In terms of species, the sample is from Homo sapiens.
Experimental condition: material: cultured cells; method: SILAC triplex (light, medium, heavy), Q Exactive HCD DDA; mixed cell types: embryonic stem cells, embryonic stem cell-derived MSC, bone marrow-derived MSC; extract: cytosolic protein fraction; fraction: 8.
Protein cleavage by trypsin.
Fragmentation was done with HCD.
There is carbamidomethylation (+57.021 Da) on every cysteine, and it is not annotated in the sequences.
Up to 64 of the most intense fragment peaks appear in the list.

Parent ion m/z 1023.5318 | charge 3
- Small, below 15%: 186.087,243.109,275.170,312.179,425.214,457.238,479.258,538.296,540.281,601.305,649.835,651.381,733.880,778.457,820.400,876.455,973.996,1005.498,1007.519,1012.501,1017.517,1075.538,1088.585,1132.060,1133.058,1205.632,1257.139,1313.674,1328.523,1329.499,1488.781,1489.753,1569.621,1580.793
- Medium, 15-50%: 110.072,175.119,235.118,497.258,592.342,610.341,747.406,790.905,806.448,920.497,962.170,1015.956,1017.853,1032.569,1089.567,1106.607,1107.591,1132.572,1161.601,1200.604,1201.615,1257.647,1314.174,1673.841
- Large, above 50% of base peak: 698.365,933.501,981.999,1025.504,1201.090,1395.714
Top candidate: GQGTVLLHNSVPVADGQPHEVSVHINAHR (99%)
Elemental formula: C132H210N44O41
Mass error: +1.2 ppm
Share of listed intensity explained: 68%
Taxon: Homo sapiens
Annotated peaks:
m/z 110.07: immonium H
m/z 175.12: y1
m/z 186.09: b2
m/z 235.12: internal-PH
m/z 243.11: b3
m/z 312.18: y2
m/z 425.21: b5-H2O
m/z 497.26: y4
m/z 538.30: b6-H2O
m/z 610.34: y5
m/z 649.84: y11++
m/z 651.38: b7-H2O
m/z 698.37: y12++
m/z 747.41: y6
m/z 778.46: a8
m/z 790.91: y14++
m/z 806.45: b8
m/z 920.50: b9
m/z 933.50: y8
m/z 982.00: y18++
m/z 1007.52: b10
m/z 1017.52: precursor-H2O+++
m/z 1017.85: precursor-NH3+++
m/z 1032.57: y9
m/z 1088.59: b11-H2O
m/z 1089.57: b11-NH3
m/z 1106.61: b11
m/z 1132.06: y21++
m/z 1161.60: y10
m/z 1200.60: y22++
m/z 1257.14: y23++
m/z 1257.65: y23++ isotope
m/z 1313.67: y24++
m/z 1314.17: y24++ isotope
m/z 1395.71: y12
m/z 1488.78: b15
m/z 1580.79: y14
m/z 1673.84: b17